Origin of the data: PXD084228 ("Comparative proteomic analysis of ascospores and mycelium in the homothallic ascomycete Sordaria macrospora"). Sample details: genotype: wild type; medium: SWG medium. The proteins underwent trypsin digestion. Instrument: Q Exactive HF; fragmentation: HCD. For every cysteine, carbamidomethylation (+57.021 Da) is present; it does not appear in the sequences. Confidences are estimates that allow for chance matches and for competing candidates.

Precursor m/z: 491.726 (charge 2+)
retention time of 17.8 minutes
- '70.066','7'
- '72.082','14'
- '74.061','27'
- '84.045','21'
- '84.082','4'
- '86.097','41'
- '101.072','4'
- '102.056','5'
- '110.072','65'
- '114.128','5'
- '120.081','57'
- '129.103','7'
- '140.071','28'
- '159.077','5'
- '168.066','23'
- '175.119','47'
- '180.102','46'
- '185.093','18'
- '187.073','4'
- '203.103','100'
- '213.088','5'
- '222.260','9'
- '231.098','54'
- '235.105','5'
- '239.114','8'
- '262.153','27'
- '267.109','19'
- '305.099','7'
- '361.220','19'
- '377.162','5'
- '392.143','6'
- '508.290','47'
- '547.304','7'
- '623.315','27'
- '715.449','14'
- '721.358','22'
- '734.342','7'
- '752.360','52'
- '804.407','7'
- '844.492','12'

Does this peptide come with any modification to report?
No, none to report.

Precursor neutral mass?
The value is 981.437 Da, the product of (m/z − 1.00728) and 2.

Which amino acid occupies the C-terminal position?
Arginine, i.e. R.

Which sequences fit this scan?
TEEDFVSR
Conf.: 0.99

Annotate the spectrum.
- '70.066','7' n/a
- '72.082','14' imm(V)
- '74.061','27' a1
- '84.045','21' imm(E-H2O)
- '84.082','4' n/a
- '86.097','41' n/a
- '101.072','4' n/a
- '102.056','5' imm(E)
- '110.072','65' n/a
- '114.128','5' n/a
- '120.081','57' imm(F)
- '129.103','7' n/a
- '140.071','28' n/a
- '159.077','5' n/a
- '168.066','23' n/a
- '175.119','47' y1
- '180.102','46' n/a
- '185.093','18' n/a
- '187.073','4' n/a
- '203.103','100' a2
- '213.088','5' b2-H2O
- '222.260','9' n/a
- '231.098','54' b2
- '235.105','5' n/a
- '239.114','8' n/a
- '262.153','27' y2
- '267.109','19' n/a
- '305.099','7' n/a
- '361.220','19' y3
- '377.162','5' n/a
- '392.143','6' n/a
- '508.290','47' y4
- '547.304','7' n/a
- '623.315','27' y5
- '715.449','14' n/a
- '721.358','22' n/a
- '734.342','7' y6-H2O
- '752.360','52' y6
- '804.407','7' n/a
- '844.492','12' n/a

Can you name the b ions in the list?
b2.

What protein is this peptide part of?
CN hydrolase domain-containing protein (SMACR_04139, A0A8S8ZP07), residues 415 to 422.

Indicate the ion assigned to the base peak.
The ion observed at m/z 203.103 is a2. It represents the first 2 residues (TE), charge 1+, minus CO.